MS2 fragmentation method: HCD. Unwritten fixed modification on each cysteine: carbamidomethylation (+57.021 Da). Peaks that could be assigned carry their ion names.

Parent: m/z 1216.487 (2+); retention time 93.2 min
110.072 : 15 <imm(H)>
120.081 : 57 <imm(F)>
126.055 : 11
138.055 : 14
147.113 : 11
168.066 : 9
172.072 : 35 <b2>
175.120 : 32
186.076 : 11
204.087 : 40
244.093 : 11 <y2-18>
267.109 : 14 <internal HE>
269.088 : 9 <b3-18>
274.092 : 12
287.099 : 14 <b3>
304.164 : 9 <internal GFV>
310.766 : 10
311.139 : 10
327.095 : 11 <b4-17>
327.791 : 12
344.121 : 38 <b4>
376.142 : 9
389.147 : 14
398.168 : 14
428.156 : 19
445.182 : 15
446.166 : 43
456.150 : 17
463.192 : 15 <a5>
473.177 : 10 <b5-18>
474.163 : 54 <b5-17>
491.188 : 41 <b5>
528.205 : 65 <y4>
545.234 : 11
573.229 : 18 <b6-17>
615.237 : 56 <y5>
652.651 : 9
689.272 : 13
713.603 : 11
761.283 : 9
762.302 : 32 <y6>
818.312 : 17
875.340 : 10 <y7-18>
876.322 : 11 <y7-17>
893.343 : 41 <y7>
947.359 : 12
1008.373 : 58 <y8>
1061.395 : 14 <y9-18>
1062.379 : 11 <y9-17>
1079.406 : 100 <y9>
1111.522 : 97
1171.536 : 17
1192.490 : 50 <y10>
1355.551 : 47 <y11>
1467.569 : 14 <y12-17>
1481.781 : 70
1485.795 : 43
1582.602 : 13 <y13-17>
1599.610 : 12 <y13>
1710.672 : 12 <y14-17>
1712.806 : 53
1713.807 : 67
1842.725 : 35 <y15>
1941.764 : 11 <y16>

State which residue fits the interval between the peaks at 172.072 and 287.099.
The two peaks differ by 115.027; this matches aspartate (D), residue mass 115.027.

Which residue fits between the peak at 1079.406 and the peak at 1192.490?
Peak-to-peak difference 113.084; matches leucine or isoleucine (L/I), residue mass 113.084.

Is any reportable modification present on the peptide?
Negative.

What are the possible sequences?
- NGDGFVDQDEYIADMFSHEEN - firm, 99%